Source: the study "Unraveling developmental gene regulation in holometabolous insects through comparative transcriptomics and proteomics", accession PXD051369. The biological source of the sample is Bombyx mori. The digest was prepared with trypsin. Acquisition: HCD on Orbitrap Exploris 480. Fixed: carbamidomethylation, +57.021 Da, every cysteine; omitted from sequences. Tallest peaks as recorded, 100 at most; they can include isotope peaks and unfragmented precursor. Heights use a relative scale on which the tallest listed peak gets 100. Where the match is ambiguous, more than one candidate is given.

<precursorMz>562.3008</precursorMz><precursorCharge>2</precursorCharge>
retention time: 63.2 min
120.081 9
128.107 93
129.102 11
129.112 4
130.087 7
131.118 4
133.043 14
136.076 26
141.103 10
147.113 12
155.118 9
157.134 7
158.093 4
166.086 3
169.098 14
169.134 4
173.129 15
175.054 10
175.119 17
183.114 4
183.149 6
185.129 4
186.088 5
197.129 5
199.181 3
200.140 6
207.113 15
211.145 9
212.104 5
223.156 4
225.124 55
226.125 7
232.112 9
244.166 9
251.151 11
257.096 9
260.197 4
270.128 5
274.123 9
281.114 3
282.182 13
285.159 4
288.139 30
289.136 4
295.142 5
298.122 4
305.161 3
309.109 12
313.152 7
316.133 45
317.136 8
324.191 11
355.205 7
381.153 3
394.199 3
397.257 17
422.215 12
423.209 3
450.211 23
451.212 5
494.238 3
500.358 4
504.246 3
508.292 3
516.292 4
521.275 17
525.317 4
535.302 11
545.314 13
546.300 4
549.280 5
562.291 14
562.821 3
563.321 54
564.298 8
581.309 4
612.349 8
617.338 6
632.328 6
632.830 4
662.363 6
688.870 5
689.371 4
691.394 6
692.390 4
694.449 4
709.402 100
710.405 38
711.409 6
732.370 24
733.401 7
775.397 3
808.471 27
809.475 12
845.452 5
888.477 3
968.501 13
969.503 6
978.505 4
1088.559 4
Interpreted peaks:
147.113 → y1 +K
260.197 → y2 +L
397.257 → y3 +H
525.317 → y4 +Q
612.349 → y5 +S
709.402 → y6 +P
355.205 → y6^2
808.471 → y7 +V
968.501 → y8 +C
316.133 → b2 +[Acetyl]-IC
129.102 → y1-H2O
130.087 → y1-NH3
508.292 → y4-NH3
691.394 → y6-H2O
298.122 → b2-H2O
128.107 → a1
288.139 → a2
295.142 → internal-PSQ-H2O
313.152 → internal-PSQ
450.211 → internal-PSQH
133.043 → immonium C(cam)
129.112 → a1 13C
317.136 → b2 13C
451.212 → internal-PSQH 13C
710.405 → y6 13C
711.409 → y6 13C2
809.475 → y7 13C
969.503 → y8 13C
Possible identities:
- [Acetyl]-ICVPSQHLK [good]
Precursor error: +1.3 ppm
Measured neutral mass: 1122.587 Da